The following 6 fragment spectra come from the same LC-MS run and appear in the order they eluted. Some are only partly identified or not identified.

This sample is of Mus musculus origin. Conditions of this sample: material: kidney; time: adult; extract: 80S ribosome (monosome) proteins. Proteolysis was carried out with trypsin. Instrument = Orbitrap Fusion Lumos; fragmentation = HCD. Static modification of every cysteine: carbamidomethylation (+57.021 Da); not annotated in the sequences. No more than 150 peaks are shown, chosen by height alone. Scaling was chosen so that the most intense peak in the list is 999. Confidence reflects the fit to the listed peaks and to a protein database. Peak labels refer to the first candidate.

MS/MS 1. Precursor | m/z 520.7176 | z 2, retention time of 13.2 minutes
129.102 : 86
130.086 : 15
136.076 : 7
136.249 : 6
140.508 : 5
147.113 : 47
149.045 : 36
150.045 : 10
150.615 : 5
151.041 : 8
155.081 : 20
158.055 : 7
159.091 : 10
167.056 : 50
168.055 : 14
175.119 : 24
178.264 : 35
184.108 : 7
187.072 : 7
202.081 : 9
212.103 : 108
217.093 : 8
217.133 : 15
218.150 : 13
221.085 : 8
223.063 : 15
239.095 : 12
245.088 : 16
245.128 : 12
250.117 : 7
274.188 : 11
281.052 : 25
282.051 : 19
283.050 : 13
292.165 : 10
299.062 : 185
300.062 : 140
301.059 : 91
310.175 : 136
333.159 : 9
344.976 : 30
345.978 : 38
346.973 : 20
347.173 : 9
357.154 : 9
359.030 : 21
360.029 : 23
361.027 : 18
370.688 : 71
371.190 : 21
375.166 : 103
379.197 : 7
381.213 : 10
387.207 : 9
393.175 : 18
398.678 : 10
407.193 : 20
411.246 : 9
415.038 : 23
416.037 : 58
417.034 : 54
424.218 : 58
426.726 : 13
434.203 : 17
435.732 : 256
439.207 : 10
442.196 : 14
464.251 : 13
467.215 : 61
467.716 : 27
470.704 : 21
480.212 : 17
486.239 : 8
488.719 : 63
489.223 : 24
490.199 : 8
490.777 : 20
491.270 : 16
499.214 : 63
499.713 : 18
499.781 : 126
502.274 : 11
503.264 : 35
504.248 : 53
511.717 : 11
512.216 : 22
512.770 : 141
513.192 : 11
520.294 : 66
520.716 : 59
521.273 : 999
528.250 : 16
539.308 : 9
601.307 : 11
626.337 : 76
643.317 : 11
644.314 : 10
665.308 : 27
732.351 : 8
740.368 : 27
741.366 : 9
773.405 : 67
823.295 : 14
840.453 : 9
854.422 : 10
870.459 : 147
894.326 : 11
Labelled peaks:
147.113	y1 +K
218.150	y2 +A
381.213	y3 +Y
528.250	y4 +M[+15.9949]
665.308	y5 +H
333.159	y5 2+
398.678	y6 2+ +M
442.196	y7 2+ +S
470.704	y8 2+ +G
158.055	b2 +[+43.0058]-GG
245.088	b3 +S
513.192	b5 +MH
823.295	b7 +M[+15.9949]Y
894.326	b8 +A
129.102	y1-H2O
130.086	y1-NH3
464.251	y4-CH4SO
601.307	y5-CH4SO
732.351	y6-CH4SO
217.093	a3
488.719	precursor-CH4SO 2+
511.717	precursor-H2O 2+
520.716	precursor 2+
136.076	imm Y
489.223	precursor-CH4SO 2+ M+1
Proposed sequence: [+43.0058]-GGSMHM[+15.9949]YAK
Probability correct: 0.35
Other candidates: anything else, probability 0.65

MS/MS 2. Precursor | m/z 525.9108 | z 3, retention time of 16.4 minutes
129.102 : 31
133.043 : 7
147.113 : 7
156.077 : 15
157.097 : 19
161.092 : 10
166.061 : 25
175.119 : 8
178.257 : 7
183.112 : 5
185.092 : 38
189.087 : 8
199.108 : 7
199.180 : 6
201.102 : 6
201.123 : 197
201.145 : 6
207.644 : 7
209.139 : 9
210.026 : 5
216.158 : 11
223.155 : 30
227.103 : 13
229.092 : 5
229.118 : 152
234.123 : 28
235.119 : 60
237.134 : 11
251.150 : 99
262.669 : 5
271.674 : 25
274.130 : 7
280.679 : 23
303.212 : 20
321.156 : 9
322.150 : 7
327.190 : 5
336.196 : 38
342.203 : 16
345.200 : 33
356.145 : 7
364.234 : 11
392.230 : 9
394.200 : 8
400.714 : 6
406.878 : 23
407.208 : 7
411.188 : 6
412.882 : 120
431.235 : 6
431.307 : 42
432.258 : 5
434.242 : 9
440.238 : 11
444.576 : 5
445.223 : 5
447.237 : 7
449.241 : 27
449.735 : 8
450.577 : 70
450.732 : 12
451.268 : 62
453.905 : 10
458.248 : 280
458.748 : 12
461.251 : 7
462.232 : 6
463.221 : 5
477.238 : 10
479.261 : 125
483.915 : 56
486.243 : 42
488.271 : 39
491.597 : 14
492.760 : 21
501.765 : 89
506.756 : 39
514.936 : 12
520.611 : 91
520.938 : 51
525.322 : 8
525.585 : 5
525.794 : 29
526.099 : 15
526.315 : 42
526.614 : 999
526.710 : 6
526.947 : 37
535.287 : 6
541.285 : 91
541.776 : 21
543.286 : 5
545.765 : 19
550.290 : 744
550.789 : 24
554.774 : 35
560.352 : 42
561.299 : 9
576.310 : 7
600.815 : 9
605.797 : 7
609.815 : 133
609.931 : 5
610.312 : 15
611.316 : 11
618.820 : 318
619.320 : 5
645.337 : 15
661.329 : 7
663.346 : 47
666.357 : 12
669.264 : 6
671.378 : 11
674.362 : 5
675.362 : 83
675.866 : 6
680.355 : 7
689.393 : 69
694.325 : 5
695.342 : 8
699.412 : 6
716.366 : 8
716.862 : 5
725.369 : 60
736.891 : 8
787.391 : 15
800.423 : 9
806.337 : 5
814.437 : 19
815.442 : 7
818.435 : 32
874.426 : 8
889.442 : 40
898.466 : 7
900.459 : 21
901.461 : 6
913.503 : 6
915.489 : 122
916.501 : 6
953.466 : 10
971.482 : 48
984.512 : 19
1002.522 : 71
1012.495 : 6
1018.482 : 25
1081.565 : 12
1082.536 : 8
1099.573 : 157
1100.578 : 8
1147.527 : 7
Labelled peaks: no ion series assigned
Proposed sequence: unassigned

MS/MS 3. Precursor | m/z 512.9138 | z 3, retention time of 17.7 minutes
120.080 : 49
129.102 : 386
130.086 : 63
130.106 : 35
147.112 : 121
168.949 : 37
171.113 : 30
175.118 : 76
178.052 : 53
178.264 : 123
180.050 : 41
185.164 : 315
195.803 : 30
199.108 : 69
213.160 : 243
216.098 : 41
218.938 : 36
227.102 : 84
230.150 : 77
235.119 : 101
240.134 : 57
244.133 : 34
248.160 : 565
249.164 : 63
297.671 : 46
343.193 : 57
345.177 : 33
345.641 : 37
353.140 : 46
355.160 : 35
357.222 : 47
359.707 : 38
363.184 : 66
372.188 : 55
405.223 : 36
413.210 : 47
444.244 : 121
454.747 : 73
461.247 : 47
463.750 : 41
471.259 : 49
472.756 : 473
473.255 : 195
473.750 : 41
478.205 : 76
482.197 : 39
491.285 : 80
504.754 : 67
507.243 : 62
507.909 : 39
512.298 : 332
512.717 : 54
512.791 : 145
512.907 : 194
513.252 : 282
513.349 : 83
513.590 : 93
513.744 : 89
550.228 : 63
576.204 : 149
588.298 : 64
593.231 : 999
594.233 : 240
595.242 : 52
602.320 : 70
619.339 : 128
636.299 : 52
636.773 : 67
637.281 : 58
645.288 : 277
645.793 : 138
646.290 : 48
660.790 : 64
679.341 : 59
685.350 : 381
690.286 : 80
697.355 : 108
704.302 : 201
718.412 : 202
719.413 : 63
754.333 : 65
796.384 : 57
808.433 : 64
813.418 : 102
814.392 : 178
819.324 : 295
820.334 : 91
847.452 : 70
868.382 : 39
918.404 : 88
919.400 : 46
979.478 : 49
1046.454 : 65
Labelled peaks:
147.112	y1 +K
248.160	y2 +T
491.285	y4 +KD
619.339	y5 +Q
718.412	y6 +V
359.707	y6 2+
847.452	y7 +E
472.756	y8 2+ +P
363.184	b2 +[+43.0058]-RY
478.205	b3 +D
593.231	b4 +D
690.286	b5 +P
345.641	b5 2+
819.324	b6 +E
918.404	b7 +V
1046.454	b8 +Q
645.288	b10 2+ +KD
129.102	y1-H2O
130.086	y1-NH3
230.150	y2-H2O
345.177	y3-H2O
602.320	y5-NH3
463.750	y8-H2O 2+
576.204	b4-NH3
636.773	b10-NH3 2+
507.243	precursor-NH3 3+
199.108	int. PE-CO
227.102	int. PE
372.188	int. QKD
471.259	int. VQKD
697.355	int. PEVQKD
130.106	y1-H2O M+1
249.164	y2 M+1
473.255	y8 2+ M+1
594.233	b4 M+1
645.793	b10 2+ M+1
646.290	b10 2+ M+2
719.413	y6 M+1
820.334	b6 M+1
919.400	b7 M+1
Proposed sequence: [+43.0058]-RYDDPEVQKDTK
Probability correct: 0.80
Other candidates: anything else, probability 0.20

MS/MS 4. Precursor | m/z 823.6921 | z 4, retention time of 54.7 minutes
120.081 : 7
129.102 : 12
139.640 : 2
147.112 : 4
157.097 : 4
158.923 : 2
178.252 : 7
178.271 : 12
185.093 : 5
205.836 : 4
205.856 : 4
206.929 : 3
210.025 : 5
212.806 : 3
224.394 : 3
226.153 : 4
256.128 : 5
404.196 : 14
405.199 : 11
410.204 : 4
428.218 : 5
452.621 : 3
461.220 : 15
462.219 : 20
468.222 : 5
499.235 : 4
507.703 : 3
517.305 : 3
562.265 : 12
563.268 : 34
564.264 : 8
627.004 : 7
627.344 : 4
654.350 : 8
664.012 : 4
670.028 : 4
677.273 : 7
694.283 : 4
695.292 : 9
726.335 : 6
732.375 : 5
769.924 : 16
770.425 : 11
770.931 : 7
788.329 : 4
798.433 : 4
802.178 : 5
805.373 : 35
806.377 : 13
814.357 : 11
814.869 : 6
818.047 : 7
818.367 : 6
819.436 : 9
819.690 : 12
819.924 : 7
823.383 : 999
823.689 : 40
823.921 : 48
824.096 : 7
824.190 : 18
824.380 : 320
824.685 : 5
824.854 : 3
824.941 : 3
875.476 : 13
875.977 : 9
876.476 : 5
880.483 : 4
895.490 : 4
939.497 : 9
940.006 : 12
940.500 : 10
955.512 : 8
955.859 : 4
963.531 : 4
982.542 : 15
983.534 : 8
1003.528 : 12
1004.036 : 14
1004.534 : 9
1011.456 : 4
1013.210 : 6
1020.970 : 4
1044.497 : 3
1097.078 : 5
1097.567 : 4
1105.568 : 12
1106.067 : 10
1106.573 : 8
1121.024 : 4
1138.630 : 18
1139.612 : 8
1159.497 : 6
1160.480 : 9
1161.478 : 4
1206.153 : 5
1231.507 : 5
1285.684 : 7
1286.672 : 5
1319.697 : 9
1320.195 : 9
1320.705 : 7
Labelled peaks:
147.112	y1 +K
517.305	y4 +LQE
654.350	y5 +H
895.490	y7 +LQ
982.542	y8 +S
1138.630	y10 +GV
1285.684	y11 +F
1319.697	y23 2+
185.093	b2 +SP
256.128	b3 +A
428.218	b5 +TA
769.924	b15 2+
875.476	b17 2+ +PN
939.497	b18 2+ +Q
1003.528	b19 2+ +Q
1105.568	b21 2+ +FG
129.102	y1-H2O
819.436	y14-H2O 2+
819.924	y14-NH3 2+
410.204	b5-H2O
1097.078	b21-NH3 2+
157.097	a2
468.222	int. PNQQ
120.081	imm F
770.425	b15 2+ M+1
770.931	b15 2+ M+2
875.977	b17 2+ M+1
876.476	b17 2+ M+2
940.006	b18 2+ M+1
940.500	b18 2+ M+2
1004.036	b19 2+ M+1
1004.534	b19 2+ M+2
1106.067	b21 2+ M+1
1106.573	b21 2+ M+2
1320.195	y23 2+ M+1
1320.705	y23 2+ M+2
Proposed sequence: SPATAPKPMPPRPPLPNQQFGVSLQHLQEK as its M+1 isotope
Probability correct: 0.99

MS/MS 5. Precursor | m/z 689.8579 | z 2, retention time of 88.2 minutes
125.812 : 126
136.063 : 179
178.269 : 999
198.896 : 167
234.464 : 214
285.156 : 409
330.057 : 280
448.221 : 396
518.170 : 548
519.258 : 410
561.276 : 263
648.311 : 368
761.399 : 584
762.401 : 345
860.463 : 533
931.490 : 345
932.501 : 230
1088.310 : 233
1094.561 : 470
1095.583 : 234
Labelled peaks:
561.276	y4
648.311	y5 +S
761.399	y6 +I
860.463	y7 +V
931.490	y8 +A
1094.561	y9 +Y
285.156	b2 +[+43.0058]-LQ
448.221	b3 +Y
519.258	b4 +A
762.401	y6 M+1
932.501	y8 M+1
Proposed sequence: [+43.0058]-LQYAVISEAWR
Probability correct: 0.90

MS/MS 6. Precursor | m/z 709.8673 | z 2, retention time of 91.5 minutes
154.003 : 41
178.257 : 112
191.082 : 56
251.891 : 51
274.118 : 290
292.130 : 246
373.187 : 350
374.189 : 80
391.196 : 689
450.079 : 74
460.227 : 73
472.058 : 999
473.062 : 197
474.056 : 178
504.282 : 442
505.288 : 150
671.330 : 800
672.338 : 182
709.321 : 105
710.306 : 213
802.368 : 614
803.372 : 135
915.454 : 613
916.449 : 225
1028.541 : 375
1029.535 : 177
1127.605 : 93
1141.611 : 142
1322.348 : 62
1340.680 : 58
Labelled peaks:
671.330	y6
802.368	y7 +M
915.454	y8 +L
1028.541	y9 +L
1127.605	y10 +V
191.082	b1 +[+43.0058]-F
292.130	b2 +T
391.196	b3 +V
504.282	b4 +L
274.118	b2-H2O
373.187	b3-H2O
374.189	b3-H2O M+1
505.288	b4 M+1
672.338	y6 M+1
803.372	y7 M+1
916.449	y8 M+1
Proposed sequence: [+43.0058]-FTVLLMPNGPMR
Probability correct: 0.90